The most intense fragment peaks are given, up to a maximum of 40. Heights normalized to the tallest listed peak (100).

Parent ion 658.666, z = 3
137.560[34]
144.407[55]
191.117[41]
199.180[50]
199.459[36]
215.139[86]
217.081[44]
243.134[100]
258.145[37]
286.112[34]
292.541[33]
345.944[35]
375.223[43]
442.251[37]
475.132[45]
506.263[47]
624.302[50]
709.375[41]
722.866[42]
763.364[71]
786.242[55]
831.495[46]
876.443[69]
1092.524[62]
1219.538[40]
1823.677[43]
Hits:
- LELNGNLQSELEQMVEK	0.90
Share of listed intensity explained: 50%
Bond coverage: 6 of 16
Protein's organism: Sparus aurata
Residues whose order the peaks leave open: L1-E2, L3-Q8, S9-E10, E12-Q13, V15-K17
Ions assigned: 215.139 a2 | 217.081 SE internal | 243.134 b2 | 258.145 y2-H2O | 286.112 NGN internal | 375.223 y3 | 506.263 y4 | 624.302 b6-NH3 | 763.364 y6 | 876.443 y7 | 1092.524 y9

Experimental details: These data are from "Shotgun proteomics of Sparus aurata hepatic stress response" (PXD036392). Sample species: Sparus aurata. Label-free shotgun proteomics of gilthead seabream liver to characterise the hepatic stress response. Three separate trials (overcrowding, repeated net handling with air exposure, and hypoxia) each compared a control group with a challenged group in triplicate tanks, with two fish sampled per tank. The sample: material: liver; trial: overcrowding; time: 54 days. The digesting enzyme was trypsin. Data acquired on Q Exactive.